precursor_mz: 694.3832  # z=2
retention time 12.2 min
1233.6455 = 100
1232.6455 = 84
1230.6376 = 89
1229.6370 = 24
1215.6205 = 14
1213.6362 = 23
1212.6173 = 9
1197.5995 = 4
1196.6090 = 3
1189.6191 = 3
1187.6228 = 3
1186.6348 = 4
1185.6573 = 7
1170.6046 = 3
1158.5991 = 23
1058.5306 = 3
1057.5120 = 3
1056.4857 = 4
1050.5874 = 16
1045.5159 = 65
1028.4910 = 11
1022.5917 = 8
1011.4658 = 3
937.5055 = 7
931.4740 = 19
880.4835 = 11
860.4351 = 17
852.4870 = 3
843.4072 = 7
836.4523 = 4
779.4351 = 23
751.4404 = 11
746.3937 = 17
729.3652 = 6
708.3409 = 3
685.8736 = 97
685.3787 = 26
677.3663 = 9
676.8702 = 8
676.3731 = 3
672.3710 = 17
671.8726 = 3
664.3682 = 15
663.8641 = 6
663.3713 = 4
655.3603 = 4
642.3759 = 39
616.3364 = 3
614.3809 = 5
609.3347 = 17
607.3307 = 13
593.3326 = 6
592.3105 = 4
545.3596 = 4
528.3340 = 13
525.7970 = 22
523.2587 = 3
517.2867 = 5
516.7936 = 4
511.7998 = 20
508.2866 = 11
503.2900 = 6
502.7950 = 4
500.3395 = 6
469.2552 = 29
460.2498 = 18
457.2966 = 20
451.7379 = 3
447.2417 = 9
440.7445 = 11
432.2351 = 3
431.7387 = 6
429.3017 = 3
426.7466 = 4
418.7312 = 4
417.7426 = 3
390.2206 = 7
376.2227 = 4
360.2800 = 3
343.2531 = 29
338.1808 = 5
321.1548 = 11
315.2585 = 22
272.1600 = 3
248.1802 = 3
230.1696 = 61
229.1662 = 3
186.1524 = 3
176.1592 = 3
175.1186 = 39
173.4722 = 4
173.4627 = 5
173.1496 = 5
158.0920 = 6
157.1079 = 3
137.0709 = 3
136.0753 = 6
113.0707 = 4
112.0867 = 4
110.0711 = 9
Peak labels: 175.1186 = y1, 338.1808 = y2, 508.2866 = y4, 609.3347 = y5, 746.3937 = y6, 860.4351 = y7, 931.4740 = y8, 1045.5159 = y9, 523.2587 = y9++, 343.2531 = b1, 457.2966 = b2, 528.3340 = b3, 642.3759 = b4, 779.4351 = b5, 390.2206 = b5++, 880.4835 = b6, 440.7445 = b6++, 937.5055 = b7, 469.2552 = b7++, 1050.5874 = b8, 525.7970 = b8++, 607.3307 = b9++, 157.1079 = y1-H2O, 158.0920 = y1-NH3, 321.1548 = y2-NH3, 592.3105 = y5-NH3, 729.3652 = y6-NH3, 843.4072 = y7-NH3, 1028.4910 = y9-NH3, 431.7387 = b6-H2O++, 432.2351 = b6-NH3++, 460.2498 = b7-H2O++, 516.7936 = b8-H2O++, 517.2867 = b8-NH3++, 315.2585 = a1, 429.3017 = a2, 500.3395 = a3, 614.3809 = a4, 751.4404 = a5, 852.4870 = a6, 1022.5917 = a8, 685.3787 = p-H2O++, 685.8736 = p-NH3++, 272.1600 = int TGL, 110.0711 = imm(H), 112.0867 = imm(R-NH3), 136.0753 = imm(Y), 230.1696 = cleaved tag
Proposed peptides:
  [TMT6plex]-LNANHTGLYR - 0.99
Modifications: a TMT 6/10/11-plex tag on the N-terminus | Formula: C58[13C]4H99N18[15N]O17 | Calculated mass: 1386.7571 Da | Mass error: -3.8 ppm | Backbone bonds with an ion: 9 of 9 | Residues the ladder does not order: none

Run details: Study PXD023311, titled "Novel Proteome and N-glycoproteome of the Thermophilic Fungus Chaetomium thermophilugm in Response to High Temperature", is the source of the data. Organism: Thermochaetoides thermophila. Recorded for this sample: strain: CGMCC 3.17990; material: mycelium; medium: CCM medium; time: 3 days growth; temperature: 30, 50 and 55 °C mixed in one TMT set; fraction: 6. Proteolysis: trypsin. Acquisition details: instrument Q Exactive Plus, fragmentation HCD.